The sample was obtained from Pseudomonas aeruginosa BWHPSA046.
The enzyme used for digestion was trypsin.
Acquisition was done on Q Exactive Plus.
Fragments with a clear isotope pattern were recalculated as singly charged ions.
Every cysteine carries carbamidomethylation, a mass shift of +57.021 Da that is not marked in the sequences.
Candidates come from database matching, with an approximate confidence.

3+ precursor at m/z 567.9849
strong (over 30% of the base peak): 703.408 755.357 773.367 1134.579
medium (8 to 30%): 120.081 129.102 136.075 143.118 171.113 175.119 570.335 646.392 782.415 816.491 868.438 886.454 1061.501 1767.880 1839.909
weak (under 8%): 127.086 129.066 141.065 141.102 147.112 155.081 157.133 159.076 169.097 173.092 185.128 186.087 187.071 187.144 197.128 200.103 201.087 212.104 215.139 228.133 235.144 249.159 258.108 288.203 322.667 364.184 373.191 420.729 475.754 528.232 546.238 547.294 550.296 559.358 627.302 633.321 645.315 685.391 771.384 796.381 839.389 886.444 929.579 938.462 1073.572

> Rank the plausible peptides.
#1 EAAHHVQLLGSGTILR (99%)

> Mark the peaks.
141.065 int(GT-H2O)
143.118 int(LG-CO)
159.076 int(GT)
171.113 int(LG)
173.092 a_2
175.119 y_1
187.144 int(TI-CO)
197.128 int(TI-H2O)
201.087 b_2
215.139 int(TI)
228.133 int(VQ)
288.203 y_2
528.232 b_5-H2O
546.238 b_5
559.358 y_5
627.302 b_6-H2O
645.315 b_6
646.392 y_6
685.391 y_7-H2O
703.408 y_7
755.357 b_7-H2O
773.367 b_7
816.491 y_8
868.438 b_8-H2O
886.454 b_8
929.579 y_9

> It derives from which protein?
Pyruvate dehydrogenase E1 component (aceE, Q59637), residues 715 to 730.

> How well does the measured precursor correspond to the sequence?
Error in ppm: +0.4 (calculated m/z 567.9847).